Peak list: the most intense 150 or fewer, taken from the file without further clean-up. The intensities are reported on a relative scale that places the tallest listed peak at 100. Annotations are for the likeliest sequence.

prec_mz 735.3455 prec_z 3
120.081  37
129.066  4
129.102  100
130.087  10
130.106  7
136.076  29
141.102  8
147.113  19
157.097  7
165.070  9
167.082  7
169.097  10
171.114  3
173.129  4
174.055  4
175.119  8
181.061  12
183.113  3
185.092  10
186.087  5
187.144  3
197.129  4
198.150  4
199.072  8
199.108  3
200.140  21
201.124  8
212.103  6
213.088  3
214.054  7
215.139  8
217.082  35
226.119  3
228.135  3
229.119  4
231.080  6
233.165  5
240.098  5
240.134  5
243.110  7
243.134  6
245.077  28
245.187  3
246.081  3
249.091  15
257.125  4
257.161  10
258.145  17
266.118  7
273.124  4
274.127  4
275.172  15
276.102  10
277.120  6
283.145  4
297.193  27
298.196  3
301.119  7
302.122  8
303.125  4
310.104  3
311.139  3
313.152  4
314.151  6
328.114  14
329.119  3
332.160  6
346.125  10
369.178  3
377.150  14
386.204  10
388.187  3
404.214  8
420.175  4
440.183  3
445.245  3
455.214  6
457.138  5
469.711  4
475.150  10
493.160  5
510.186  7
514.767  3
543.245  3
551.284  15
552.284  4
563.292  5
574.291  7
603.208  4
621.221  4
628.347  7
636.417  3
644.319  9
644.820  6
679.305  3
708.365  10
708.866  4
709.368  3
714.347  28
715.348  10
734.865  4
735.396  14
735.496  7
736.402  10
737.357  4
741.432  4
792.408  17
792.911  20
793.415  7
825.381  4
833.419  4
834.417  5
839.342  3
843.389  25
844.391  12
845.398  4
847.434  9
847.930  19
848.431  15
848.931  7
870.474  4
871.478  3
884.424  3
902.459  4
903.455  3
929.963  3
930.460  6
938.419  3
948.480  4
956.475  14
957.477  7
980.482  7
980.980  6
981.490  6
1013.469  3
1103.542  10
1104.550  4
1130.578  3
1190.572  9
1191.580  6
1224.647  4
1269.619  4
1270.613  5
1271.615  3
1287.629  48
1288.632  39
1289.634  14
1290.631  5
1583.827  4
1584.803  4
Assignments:
- 147.113: y1
- 275.172: y2
- 404.214: y3
- 551.284: y4
- 714.347: y5
- 843.389: y6
- 956.475: y7
- 1103.542: y8
- 1190.572: y9
- 1287.629: y10
- 644.319: y10++
- 708.365: y11++
- 1583.827: y13
- 792.408: y13++
- 929.963: y15++
- 980.482: y16++
- 245.077: b2
- 346.125: b3
- 493.160: b4
- 621.221: b5
- 129.102: y1-H2O
- 130.087: y1-NH3
- 257.161: y2-H2O
- 258.145: y2-NH3
- 386.204: y3-H2O
- 825.381: y6-H2O
- 1269.619: y10-H2O
- 847.434: y14-H2O++
- 847.930: y14-NH3++
- 948.480: y16-CH4SO++
- 328.114: b3-H2O
- 475.150: b4-H2O
- 603.208: b5-H2O
- 217.082: a2
- 141.102: int(PA-CO)
- 157.097: int(PS-CO)
- 167.082: int(PS-H2O)
- 169.097: int(PA)
- 185.092: int(PS)
- 200.140: int(AK)
- 215.139: int(LE-CO)
- 226.119: int(QP)
- 231.080: int(TM[Oxidation]-H2O)
- 243.134: int(LE)
- 249.091: int(TM[Oxidation])
- 276.102: int(M[Oxidation]Q)
- 277.120: int(FE)
- 283.145: int(YF-CO)
- 297.193: int(PAK)
- 311.139: int(YF)
- 314.151: int(PSF-H2O)
- 332.160: int(PSF)
- 377.150: int(TM[Oxidation]Q)
- 440.183: int(EYF)
- 445.245: int(PSFL)
- 574.291: int(PSFLE)
- 628.347: int(PAKPSF)
- 737.357: int(PSFLEY)
- 120.081: F immonium
- 136.076: Y immonium
- 130.106: y1-H2O iso1
- 246.081: b2 iso1
- 298.196: int(PAK) iso1
- 329.119: b3-H2O iso1
- 552.284: y4 iso1
- 644.820: y10++ iso1
- 708.866: y11++ iso1
- 709.368: y11++ iso2
- 715.348: y5 iso1
- 792.911: y13++ iso1
- 793.415: y13++ iso2
- 844.391: y6 iso1
- 845.398: y6 iso2
- 848.431: y14-NH3++ iso1
- 848.931: y14-NH3++ iso2
- 930.460: y15++ iso1
- 957.477: y7 iso1
- 980.980: y16++ iso1
- 981.490: y16++ iso2
- 1104.550: y8 iso1
- 1191.580: y9 iso1
- 1270.613: y10-H2O iso1
- 1271.615: y10-H2O iso2
- 1288.632: y10 iso1
- 1289.634: y10 iso2
- 1290.631: y10 iso3
Hits:
1. DETM[Oxidation]QPAKPSFLEYFEQK (very high, 99%)
Modifications: oxidation on M4
Elemental formula: C99H146N22O33S
Explained intensity: 77%
Protein: Serine/threonine-protein kinase 4 (STK4, Q13043)
Protein positions: 385-402
Organism: Homo sapiens
Precursor neutral mass: 2203.015 Da

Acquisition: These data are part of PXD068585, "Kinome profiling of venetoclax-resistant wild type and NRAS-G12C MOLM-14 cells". This one is from Homo sapiens. Experimental condition: strain: MOLM-14; material: cells; genotype: NRAS G12C; extract: multiplexed kinase inhibitor bead enrichment. The digestion used trypsin. Spectra were recorded on Q Exactive HF using HCD fragmentation.